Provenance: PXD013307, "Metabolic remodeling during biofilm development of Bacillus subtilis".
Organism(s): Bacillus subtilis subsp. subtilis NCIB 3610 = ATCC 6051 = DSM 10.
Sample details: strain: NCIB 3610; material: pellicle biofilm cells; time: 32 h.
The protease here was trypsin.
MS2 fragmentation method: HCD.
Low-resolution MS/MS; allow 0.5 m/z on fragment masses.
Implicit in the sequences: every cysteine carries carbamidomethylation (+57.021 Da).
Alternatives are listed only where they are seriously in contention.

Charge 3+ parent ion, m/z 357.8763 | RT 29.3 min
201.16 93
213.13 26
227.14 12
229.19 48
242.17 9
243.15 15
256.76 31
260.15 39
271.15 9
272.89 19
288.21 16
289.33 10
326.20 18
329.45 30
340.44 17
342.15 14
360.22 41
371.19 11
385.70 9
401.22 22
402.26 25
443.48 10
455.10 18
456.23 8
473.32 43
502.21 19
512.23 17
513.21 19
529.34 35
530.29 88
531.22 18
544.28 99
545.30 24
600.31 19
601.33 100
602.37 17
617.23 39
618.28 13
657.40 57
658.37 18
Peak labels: [(544.28, "y5"), (657.40, "y6"), (473.32, "y4"), (360.22, "y3"), (329.45, "y6²⁺"), (545.30, "y5 M+1"), (272.89, "y5²⁺"), (658.37, "y6 M+1"), (342.15, "y3-H2O"), (443.48, "y8²⁺"), (385.70, "y7²⁺ or b8²⁺")]
Top hit: GEDIIAIGKR (0.99)
Mods: none | Elemental formula: C46H82N14O15 | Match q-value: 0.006 | From protein: Arginine--tRNA ligase (argS, P46906) | Location: 204-213 | Observed mass: 1070.607 Da